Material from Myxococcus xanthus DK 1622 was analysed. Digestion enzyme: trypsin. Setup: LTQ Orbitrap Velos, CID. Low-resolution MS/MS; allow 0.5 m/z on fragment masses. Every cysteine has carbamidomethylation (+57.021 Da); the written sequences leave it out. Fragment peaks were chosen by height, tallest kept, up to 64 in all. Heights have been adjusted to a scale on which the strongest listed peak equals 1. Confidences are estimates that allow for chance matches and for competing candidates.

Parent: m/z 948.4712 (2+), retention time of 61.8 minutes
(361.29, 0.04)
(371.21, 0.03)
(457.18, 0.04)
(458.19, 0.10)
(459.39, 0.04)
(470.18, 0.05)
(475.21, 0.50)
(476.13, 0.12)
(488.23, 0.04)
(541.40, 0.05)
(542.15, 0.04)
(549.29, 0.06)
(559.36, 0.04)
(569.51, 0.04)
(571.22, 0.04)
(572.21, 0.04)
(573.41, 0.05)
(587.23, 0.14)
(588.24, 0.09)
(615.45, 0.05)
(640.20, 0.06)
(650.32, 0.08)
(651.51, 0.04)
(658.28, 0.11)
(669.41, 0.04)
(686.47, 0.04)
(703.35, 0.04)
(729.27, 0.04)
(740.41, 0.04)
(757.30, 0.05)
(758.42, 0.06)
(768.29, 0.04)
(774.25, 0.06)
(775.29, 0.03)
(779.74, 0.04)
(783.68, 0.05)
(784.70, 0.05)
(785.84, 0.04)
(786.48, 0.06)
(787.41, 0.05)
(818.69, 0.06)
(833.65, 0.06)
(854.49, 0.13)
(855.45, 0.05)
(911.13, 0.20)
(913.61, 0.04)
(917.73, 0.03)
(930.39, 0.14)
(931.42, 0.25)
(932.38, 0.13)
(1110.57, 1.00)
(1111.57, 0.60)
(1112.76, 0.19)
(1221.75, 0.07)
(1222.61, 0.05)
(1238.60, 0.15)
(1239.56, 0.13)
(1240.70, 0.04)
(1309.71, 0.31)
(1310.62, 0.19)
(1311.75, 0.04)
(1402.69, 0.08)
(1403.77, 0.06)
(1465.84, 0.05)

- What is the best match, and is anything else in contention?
  - DDVTGVAQPSFERPHALG (near certain)

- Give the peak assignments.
  650.32 -> y_6 | 1110.57 -> y_10 | 1238.60 -> y_11 +Q | 1309.71 -> y_12 +A | 1465.84 -> y_14 +GV | 488.23 -> b_5 | 587.23 -> b_6 +V | 658.28 -> b_7 +A | 786.48 -> b_8 +Q | 1402.69 -> b_13 | 854.49 -> b_16++ +PHA | 911.13 -> b_17++ +L | 470.18 -> b_5-H2O | 640.20 -> b_7-H2O | 768.29 -> b_8-H2O | 758.42 -> a_8 | 651.51 -> y_6 iso1 | 1111.57 -> y_10 iso1 | 1239.56 -> y_11 iso1 | 1310.62 -> y_12 iso1 | 1403.77 -> b_13 iso1

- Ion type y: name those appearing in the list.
  y6, y10, y11, y12 and y14.

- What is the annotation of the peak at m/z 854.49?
  The signal at m/z 854.49 is annotated b_16++: the first 16 residues (DDVTGVAQPSFERPHA), charge 2+.